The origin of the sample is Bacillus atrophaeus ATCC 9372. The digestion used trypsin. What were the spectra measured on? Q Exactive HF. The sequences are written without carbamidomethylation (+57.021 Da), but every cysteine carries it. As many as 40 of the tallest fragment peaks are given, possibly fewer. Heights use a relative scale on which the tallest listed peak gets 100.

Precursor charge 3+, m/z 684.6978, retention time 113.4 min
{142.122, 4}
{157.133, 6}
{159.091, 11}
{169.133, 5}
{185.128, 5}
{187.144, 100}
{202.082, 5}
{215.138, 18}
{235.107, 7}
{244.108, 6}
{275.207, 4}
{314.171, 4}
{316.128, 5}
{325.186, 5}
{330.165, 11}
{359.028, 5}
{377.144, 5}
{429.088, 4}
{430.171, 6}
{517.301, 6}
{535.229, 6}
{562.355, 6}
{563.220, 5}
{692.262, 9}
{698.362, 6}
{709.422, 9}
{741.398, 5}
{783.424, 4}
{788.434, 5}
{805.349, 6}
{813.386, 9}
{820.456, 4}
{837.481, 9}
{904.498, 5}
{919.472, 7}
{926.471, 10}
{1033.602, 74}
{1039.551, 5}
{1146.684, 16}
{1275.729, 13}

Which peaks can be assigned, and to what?
275.207: y2 +KK, 562.355: y5 +SSI, 709.422: y6 +F, 837.481: y7 +Q, 1033.602: y9 +PV, 517.301: y9^2+, 1146.684: y10 +L, 1275.729: y11 +E, 788.434: y14^2+ +GGW, 919.472: y16^2+ +DF, 215.138: b2 +TI, 330.165: b3 +D, 820.456: y7-17, 187.144: a2, 235.107: int. FS, 244.108: int. GW, 316.128: int. WE, 325.186: int. PVQ, 377.144: int. DFGG, 430.171: int. GGWE, 159.091: immonium W

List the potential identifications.
TIDFGGWELPVQFSSIKK
Assignment confidence: 99%

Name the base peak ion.
m/z 187.144 = a2; the first 2 residues (TI), charge 1+, minus CO.